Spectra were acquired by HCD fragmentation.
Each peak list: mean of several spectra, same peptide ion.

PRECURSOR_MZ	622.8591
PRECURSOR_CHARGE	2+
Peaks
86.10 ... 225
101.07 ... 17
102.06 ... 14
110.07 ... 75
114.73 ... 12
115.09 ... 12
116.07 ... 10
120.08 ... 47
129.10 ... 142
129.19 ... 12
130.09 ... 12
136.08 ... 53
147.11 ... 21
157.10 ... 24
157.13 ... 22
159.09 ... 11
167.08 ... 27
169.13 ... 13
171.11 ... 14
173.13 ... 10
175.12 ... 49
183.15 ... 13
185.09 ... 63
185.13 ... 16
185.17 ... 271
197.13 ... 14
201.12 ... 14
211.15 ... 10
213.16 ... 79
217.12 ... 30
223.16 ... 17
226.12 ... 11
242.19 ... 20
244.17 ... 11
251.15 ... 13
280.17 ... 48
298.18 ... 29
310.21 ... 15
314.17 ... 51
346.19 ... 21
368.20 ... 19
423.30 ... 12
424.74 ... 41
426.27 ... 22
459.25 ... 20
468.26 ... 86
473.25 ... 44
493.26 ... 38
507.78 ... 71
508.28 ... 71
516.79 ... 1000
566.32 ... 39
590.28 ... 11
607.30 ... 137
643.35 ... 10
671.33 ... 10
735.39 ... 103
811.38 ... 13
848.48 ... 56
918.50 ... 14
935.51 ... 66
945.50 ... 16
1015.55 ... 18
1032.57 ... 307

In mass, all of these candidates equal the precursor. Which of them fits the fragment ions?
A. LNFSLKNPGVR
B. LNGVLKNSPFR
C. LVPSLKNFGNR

C
Matched b and y fragment ions: 2 for A, 2 for B and 15 for C.

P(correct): 99%
Peak labels:
175.12 → y1
346.19 → y3
493.26 → y4
607.30 → y5
735.39 → y6
368.20 → y6²⁺
848.48 → y7
424.74 → y7²⁺
935.51 → y8
468.26 → y8²⁺
1032.57 → y9
516.79 → y9²⁺
566.32 → y10²⁺
213.16 → b2
310.21 → b3
590.28 → y5-NH3
459.25 → y8-H2O²⁺
1015.55 → y9-NH3
507.78 → y9-H2O²⁺
508.28 → y9-NH3²⁺
185.17 → a2
157.10 → internal PS-CO
167.08 → internal PS-H2O
169.13 → internal VP-CO
173.13 → internal SL-CO
185.09 → internal PS
197.13 → internal VP
201.12 → internal SL
242.19 → internal LK
280.17 → internal PSL-H2O
298.18 → internal PSL
426.27 → internal PSLK
86.10 → imm L/I
120.08 → imm F